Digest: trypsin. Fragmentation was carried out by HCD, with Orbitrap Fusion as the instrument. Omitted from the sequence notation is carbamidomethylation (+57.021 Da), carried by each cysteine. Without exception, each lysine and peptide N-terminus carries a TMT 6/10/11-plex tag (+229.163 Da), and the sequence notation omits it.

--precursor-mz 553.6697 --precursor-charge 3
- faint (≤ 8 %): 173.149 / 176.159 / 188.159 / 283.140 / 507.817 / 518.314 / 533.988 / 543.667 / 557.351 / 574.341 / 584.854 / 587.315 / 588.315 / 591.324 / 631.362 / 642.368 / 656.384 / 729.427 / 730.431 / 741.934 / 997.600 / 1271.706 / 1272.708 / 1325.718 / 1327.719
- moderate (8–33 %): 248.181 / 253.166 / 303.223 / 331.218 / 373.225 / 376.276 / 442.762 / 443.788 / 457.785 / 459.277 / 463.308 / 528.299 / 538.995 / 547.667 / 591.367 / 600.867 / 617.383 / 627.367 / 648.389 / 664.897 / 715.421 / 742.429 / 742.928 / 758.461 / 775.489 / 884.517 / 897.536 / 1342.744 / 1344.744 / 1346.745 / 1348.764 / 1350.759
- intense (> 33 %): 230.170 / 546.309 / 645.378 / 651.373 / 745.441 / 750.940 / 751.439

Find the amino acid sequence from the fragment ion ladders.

The precursor has m/z 553.6697 and charge 3+, which gives a neutral mass of 1657.987 Da.

The y-ion series, read from the C-terminus, with a start of 19.018 (water plus a proton):
y1 376.276: +357.258 = K(+229.16)
y2 463.308: +87.032 = S
y3 591.367: +128.059 = Q
y4 648.389: +57.022 = G
y5 745.441: +97.052 = P
Interval from the last y ion to the full peptide (MH+): 913.55 = a stretch that the mass alone does not identify

The b-ion series, read from the N-terminus, with a start of 1.007 (one proton):
b1 331.218: +330.211 = T with the terminal +229.16
b2 459.277: +128.059 = Q
b3 546.309: +87.032 = S
b4 645.378: +99.069 = V
b5 758.461: +113.083 = L/I

b 758.461 plus y 745.441 differs from the neutral mass plus two protons by 156.10 = R

Result: TQSVLRPGQSK, 1657.988 Da (calculated). These steps cannot tell L from I.

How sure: 99%
Assigned peaks:
  745.44 y5+
  230.17 whole tag
  645.38 b4+
  546.31 b3+
  463.31 y2+
  648.39 y4+
  664.90 y10++
  457.79 b6++
  897.54 b6-NH3+
  758.46 b5+
  376.28 y1+
  459.28 b2+
  617.38 a4+
  373.23 y5++
  600.87 y9++
  331.22 b1+
  884.52 y6-NH3+
  591.37 y3+
  547.67 parent-H2O+++
  528.30 b3-H2O+
  442.76 y6-NH3++
  303.22 a1+
  627.37 b4-H2O+
  997.60 y7-NH3+
  283.14 PGQ internal
  518.31 a3+
  507.82 y7++
  557.35 y8++
  656.38 y10-NH3++
  574.34 y3-NH3+
  631.36 y4-NH3+
  642.37 b10++